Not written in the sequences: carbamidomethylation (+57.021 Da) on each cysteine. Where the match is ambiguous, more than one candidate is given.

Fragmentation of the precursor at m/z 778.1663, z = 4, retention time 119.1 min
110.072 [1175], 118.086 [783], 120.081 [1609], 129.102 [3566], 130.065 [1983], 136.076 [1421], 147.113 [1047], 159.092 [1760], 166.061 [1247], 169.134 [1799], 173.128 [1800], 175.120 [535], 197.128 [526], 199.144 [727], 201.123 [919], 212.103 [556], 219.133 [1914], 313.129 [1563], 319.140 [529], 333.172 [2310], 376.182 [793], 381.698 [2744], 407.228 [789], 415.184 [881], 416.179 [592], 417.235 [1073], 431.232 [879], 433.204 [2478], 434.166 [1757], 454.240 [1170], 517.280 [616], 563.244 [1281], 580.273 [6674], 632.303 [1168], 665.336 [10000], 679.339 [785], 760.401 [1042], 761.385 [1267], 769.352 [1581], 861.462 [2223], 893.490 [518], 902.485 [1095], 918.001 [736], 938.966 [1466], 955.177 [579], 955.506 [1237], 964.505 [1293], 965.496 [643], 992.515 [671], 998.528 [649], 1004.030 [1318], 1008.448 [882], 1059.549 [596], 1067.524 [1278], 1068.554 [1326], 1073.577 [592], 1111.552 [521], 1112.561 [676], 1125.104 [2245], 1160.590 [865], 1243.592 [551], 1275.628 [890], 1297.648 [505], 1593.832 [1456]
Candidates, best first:
#1 ARPEPNPVIEGDLKPAKHGTRFFFWTV, very high, 99%
Modified residues: none
Chemical formula: C146H217N39O37
Monoisotopic mass: 3108.6298 Da
Precursor mass error: +2.0 ppm
Bond coverage: 13 of 26
Protein: NADH dehydrogenase [ubiquinone] 1 alpha subcomplex subunit 8 (Ndufa8, Q9DCJ5)
Location: 146-172
What each peak is: 118.086 y(1) +V, 219.133 y(2) +T, 1297.648 y(10), 1593.832 y(13) +PAK, 918.001 y(15)^2 +LK, 1068.554 y(18)^2 +EGD, 1125.104 y(19)^2 +I, 760.401 y(26)^4, 454.240 b(4), 665.336 b(6) +PN, 333.172 b(6)^2, 381.698 b(7)^2 +P, 861.462 b(8) +V, 431.232 b(8)^2, 1275.628 b(12), 1004.030 b(19)^2, 902.485 b(24)^3, 964.505 b(25)^3 +W, 201.123 y(2)-H2O, 1059.549 y(18)-H2O^2, 169.134 internal PV-CO, 197.128 internal PV, 212.103 internal PN, 415.184 internal IEGD, 110.072 immonium H, 120.081 immonium F, 159.092 immonium W

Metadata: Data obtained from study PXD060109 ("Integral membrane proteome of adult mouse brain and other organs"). Sample source (organism): Mus musculus. Recorded for this sample: genotype: wild type; material: heart; extract: integral membrane fraction (carbonate-extracted); time: adult. The enzyme used for digestion was trypsin.